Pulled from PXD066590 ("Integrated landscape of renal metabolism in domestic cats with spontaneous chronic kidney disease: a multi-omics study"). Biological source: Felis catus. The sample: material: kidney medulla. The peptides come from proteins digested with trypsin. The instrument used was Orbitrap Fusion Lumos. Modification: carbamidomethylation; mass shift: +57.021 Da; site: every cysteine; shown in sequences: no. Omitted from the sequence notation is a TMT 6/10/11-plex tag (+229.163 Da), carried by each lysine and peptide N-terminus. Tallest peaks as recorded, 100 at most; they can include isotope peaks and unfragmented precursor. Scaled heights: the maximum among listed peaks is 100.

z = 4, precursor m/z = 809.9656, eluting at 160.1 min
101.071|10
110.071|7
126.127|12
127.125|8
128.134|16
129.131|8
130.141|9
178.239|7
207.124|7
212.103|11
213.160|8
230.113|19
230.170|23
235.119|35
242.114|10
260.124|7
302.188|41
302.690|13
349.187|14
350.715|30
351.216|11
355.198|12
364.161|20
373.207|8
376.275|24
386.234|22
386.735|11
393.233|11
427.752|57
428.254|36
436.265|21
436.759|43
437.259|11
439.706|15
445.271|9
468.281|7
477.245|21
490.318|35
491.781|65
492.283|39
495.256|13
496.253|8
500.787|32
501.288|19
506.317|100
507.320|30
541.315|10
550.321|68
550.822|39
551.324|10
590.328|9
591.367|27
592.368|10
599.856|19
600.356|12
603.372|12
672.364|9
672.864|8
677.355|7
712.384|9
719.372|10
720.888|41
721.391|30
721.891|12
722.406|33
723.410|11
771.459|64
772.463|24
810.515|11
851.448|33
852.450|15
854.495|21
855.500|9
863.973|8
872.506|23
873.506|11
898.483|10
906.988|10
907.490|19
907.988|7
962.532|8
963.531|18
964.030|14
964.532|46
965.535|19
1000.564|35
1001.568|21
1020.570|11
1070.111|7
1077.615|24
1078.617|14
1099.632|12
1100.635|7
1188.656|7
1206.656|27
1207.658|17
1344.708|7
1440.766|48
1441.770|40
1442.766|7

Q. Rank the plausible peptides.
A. YLPPATQVVLISATLPHEILEMTNK
Estimated probability: 99%
Competing matches: none in contention

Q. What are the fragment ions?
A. 101.071 -> Q immonium | 110.071 -> H immonium | 126.127 -> reporter ion | 127.125 -> reporter ion | 128.134 -> reporter ion | 129.131 -> reporter ion | 130.141 -> reporter ion | 207.124 -> internal-PH-CO | 212.103 -> internal-TQ-H2O | 213.160 -> internal-VL | 230.113 -> internal-TQ | 230.170 -> intact tag | 235.119 -> internal-PH | 242.114 -> internal-SAT-H2O | 260.124 -> internal-SAT | 364.161 -> internal-PHE | 373.207 -> internal-ISAT | 376.275 -> y(1) | 393.233 -> b(1) | 477.245 -> internal-LPHE | 490.318 -> y(2) | 495.256 -> internal-PPATQ | 506.317 -> b(2) | 507.320 -> b(2) iso1 | 590.328 -> internal-PHEIL | 591.367 -> y(3) | 592.368 -> y(3) iso1 | 603.372 -> b(3) | 672.364 -> y(9)++ | 672.864 -> y(9)++ iso1 | 719.372 -> internal-PHEILE | 720.888 -> y(10)++ | 721.391 -> y(10)++ iso1 | 721.891 -> y(10)++ iso2 | 722.406 -> y(4) | 723.410 -> y(4) iso1 | 771.459 -> b(5) | 772.463 -> b(5) iso1 | 851.448 -> y(5) | 852.450 -> y(5) iso1 | 854.495 -> b(6)-H2O | 855.500 -> b(6)-H2O iso1 | 872.506 -> b(6) | 873.506 -> b(6) iso1 | 898.483 -> y(14)-NH3++ | 906.988 -> y(14)++ | 907.490 -> y(14)++ iso1 | 907.988 -> y(14)++ iso2 | 963.531 -> y(15)++ | 964.030 -> y(15)++ iso1 | 964.532 -> y(6) | 965.535 -> y(6) iso1 | 1000.564 -> b(7) | 1001.568 -> b(7) iso1 | 1077.615 -> y(7) | 1078.617 -> y(7) iso1 | 1099.632 -> b(8) | 1100.635 -> b(8) iso1 | 1188.656 -> y(8)-H2O | 1206.656 -> y(8) | 1207.658 -> y(8) iso1 | 1440.766 -> y(10) | 1441.770 -> y(10) iso1 | 1442.766 -> y(10) iso2

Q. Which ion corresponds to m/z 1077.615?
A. m/z 1077.615 is identified as y(7), representing the last 7 residues (ILEMTNK), charge 1+.